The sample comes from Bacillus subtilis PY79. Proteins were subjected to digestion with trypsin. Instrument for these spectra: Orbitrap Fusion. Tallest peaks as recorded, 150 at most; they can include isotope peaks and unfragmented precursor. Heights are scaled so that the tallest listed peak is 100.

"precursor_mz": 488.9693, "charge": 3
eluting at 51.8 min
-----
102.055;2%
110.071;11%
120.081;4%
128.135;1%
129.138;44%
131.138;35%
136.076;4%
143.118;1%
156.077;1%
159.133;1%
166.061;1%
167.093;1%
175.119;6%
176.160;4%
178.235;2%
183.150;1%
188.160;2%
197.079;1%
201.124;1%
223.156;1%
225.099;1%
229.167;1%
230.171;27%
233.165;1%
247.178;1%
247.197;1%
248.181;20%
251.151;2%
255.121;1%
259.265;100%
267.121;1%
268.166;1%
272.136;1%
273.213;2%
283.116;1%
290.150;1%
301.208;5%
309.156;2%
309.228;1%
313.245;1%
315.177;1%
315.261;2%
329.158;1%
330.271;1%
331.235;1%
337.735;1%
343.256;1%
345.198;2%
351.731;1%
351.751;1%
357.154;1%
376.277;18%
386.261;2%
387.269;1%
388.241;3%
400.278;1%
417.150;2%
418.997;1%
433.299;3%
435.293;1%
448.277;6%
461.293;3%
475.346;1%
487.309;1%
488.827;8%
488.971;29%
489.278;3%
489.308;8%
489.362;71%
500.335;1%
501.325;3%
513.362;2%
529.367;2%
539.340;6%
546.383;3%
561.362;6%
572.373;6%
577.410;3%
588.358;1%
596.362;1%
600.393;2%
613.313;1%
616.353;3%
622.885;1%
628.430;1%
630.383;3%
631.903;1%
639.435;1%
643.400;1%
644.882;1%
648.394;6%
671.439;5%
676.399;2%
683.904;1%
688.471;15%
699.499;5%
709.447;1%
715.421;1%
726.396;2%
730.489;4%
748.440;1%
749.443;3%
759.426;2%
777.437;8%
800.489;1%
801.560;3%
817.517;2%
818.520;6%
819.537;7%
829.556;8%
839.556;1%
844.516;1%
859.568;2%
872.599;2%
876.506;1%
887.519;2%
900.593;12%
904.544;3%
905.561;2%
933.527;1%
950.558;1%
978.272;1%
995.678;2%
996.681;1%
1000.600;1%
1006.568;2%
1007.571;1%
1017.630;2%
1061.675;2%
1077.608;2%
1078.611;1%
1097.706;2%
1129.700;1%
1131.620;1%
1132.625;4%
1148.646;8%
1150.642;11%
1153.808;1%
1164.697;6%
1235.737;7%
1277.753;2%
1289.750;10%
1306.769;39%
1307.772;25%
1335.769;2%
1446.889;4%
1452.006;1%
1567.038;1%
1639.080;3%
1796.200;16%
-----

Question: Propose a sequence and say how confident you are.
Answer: {"(tmt)-AFLSEVGK(tmt)R": "99%"}

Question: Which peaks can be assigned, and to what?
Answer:
y(1) +R: 175.119
y(4) +VGK(tmt): 688.471
y(5) +E: 817.517
y(6) +S: 904.544
y(7) +L: 1017.630
y(8) +F: 1164.697
b(1) +(tmt)-A: 301.208
b(2) +F: 448.277
b(3) +L: 561.362
b(4) +S: 648.394
b(5) +E: 777.437
b(6) +V: 876.506
b(7) +G: 933.527
y(3)-NH3: 572.373
y(4)-NH3: 671.439
y(5)-NH3: 800.489
y(6)-NH3: 887.519
y(7)-NH3: 1000.600
b(4)-H2O: 630.383
b(5)-H2O: 759.426
a(1): 273.213
a(5): 749.443
precursor+++: 488.971
imm E: 102.055
imm F: 120.081
tag ion: 230.171
reporter: 128.135
reporter: 129.138
reporter: 131.138
precursor+++ iso1: 489.308

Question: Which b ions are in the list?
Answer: b1, b2, b3, b4, b5, b6 and b7.

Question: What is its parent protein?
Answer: Vegetative catalase (katA, P26901), residues 77 to 85.

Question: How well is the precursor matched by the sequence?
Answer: From the calculated m/z, 488.9695, an error of -0.4 ppm follows.